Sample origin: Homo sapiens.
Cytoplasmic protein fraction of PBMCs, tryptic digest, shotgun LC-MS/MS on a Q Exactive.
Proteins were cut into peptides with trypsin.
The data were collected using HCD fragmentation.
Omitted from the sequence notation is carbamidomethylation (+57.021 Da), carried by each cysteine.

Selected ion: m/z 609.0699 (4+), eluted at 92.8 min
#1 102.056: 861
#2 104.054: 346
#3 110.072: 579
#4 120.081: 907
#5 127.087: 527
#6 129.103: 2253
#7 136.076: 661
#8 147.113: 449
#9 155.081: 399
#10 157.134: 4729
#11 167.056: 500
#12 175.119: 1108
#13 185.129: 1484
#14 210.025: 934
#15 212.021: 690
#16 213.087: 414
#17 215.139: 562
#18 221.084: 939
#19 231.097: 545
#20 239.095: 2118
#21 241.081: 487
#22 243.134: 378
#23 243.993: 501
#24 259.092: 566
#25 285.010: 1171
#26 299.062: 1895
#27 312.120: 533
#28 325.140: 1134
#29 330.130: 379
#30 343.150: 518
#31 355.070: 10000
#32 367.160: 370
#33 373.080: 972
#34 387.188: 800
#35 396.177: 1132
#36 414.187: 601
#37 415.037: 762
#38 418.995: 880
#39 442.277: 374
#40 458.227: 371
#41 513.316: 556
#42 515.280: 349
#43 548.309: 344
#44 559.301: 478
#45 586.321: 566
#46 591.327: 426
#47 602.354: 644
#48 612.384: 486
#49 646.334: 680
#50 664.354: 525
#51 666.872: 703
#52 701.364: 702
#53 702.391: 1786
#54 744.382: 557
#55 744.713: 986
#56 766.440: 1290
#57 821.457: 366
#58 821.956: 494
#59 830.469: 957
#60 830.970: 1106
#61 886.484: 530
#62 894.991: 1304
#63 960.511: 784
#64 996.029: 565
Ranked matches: {"ALEEAMEQKAELERLNKQFR": "99%"}
Modified residues: none; Elemental formula: C104H173N31O34S; Theoretical neutral mass: 2432.2482 Da; Error: +0.9 ppm; Backbone bonds with an ion: 10 of 19; From protein: Myosin-9 (MYH9, P35579); Residues: 1484-1503; Organism: Homo sapiens
Labelled peaks: 175.119 y1; 602.354 y9²⁺; 666.872 y10²⁺; 702.391 y11²⁺; 766.440 y12²⁺; 830.469 y13²⁺; 894.991 y14²⁺; 960.511 y15²⁺; 996.029 y16²⁺; 664.354 y16³⁺; 185.129 b2; 821.457 y13-H2O²⁺; 821.956 y13-NH3²⁺; 886.484 y14-NH3²⁺; 157.134 a2; 312.120 EEA-H2O internal; 330.130 EEA internal; 102.056 immonium E; 104.054 immonium M; 120.081 immonium F; 830.970 y13²⁺ M+1